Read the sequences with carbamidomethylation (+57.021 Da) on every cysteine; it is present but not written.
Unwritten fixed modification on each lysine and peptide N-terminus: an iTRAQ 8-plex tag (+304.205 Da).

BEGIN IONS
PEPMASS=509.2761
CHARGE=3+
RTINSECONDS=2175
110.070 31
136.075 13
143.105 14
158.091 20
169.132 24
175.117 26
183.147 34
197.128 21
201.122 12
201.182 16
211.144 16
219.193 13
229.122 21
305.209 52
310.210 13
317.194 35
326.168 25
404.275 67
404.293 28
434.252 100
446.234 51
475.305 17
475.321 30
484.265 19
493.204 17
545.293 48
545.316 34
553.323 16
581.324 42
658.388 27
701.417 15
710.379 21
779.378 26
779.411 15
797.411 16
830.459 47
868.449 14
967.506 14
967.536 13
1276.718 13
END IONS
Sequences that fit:
- EFESAIVEAAR (99%)
Modifications: only the fixed ones | Monoisotopic mass: 1524.8091 Da | Mass error: -1.7 ppm | Explained intensity: 37% | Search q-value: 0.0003 | Observed mass: 1524.806 Da | Stretches of unproven order: I6-V7
Matched peaks: 175.117 y1 | 317.194 y3 | 446.234 y4 | 658.388 y6 | 434.252 b1 | 581.324 b2 | 710.379 b3 | 797.411 b4 | 868.449 b5 | 158.091 y1-NH3 | 779.378 b4-H2O | 553.323 a2

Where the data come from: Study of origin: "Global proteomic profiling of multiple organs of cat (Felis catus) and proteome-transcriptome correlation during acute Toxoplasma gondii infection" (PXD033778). The biological source of the sample is Felis catus. Cleavage enzyme: trypsin. Note that the instrument was TripleTOF 5600.